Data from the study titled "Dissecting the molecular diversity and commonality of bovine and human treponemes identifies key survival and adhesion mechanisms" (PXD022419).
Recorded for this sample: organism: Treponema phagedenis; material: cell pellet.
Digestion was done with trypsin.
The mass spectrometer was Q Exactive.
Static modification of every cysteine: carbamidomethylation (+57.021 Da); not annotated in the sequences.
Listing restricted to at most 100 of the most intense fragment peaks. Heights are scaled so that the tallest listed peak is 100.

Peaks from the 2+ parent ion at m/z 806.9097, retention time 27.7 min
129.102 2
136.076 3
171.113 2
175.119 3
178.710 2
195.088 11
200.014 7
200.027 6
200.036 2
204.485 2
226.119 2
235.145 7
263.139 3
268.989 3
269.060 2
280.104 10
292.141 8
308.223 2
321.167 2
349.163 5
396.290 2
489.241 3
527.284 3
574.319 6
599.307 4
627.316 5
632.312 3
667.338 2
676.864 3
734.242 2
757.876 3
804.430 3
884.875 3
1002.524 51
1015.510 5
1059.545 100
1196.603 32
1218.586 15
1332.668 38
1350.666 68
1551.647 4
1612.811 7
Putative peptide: VYPGHGPTTTIANER - 99%
Elemental formula: C70H109N21O23 | Calculated mass: 1611.8005 Da | Matched intensity: 78% | Bond coverage: 8 of 14 | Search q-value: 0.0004 | Source protein: MBL fold metallo-hydrolase (FUT82_05405, A0A0B7GX52) | Neutral mass: 1611.805 Da
Annotated peaks: y1 at 175.119, y4 at 489.241, y7 at 804.430, y9 at 1002.524, y10 at 1059.545, y11 at 1196.603, y12++ at 627.316, y13 at 1350.666, b2 at 263.139, y13-H2O at 1332.668, a2 at 235.145, prec at 1612.811, internal GH at 195.088, internal PGH at 292.141, internal PGHG at 349.163, immonium Y at 136.076